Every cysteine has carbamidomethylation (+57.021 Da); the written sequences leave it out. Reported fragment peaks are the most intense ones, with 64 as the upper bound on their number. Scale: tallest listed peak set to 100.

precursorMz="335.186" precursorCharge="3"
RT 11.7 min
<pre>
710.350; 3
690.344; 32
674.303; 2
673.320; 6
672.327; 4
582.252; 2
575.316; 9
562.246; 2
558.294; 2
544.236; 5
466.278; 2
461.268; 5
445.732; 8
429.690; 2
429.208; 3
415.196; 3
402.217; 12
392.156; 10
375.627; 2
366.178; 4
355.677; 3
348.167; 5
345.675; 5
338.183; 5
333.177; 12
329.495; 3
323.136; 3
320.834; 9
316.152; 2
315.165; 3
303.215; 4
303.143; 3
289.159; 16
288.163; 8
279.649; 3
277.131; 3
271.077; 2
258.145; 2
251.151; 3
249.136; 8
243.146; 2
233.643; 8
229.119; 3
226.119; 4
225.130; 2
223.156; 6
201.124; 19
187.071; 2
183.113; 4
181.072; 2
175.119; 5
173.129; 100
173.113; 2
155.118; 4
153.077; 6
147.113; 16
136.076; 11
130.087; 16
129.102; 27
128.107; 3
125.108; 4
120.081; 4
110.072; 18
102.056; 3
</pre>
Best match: LSLDNKGEK
Estimated confidence: 99%
Formula: C42H74N12O16
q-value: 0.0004
From protein: Complement C4 (LOC106573398, A0ABM3EVL7)
Position in protein: 1330-1338
Neutral mass: 1002.536 Da
Stretches of unproven order: G7-E8
Annotation:
m/z 102.06: immonium E
m/z 129.10: y1-H2O
m/z 130.09: y1-NH3
m/z 147.11: y1
m/z 173.13: a2
m/z 183.11: b2-H2O
m/z 187.07: int. GE
m/z 201.12: b2
m/z 229.12: int. LD
m/z 243.15: int. NK
m/z 258.15: y2-H2O
m/z 279.65: y5-NH3++
m/z 288.16: y5++
m/z 315.17: y3-H2O
m/z 316.15: y3-NH3
m/z 333.18: y3
m/z 345.68: y6++
m/z 402.22: y7++
m/z 415.20: int. DNKG
m/z 429.21: int. NKGE
m/z 445.73: y8++
m/z 461.27: y4
m/z 558.29: y5-NH3
m/z 575.32: y5
m/z 672.33: y6-H2O
m/z 673.32: y6-NH3
m/z 690.34: y6

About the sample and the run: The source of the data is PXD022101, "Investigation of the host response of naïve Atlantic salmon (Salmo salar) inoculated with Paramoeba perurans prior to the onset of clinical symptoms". The specimen is from Salmo salar. Experimental condition: material: blood serum. Proteins were proteolysed with trypsin. The instrument in this experiment was Q Exactive; ions were fragmented by HCD.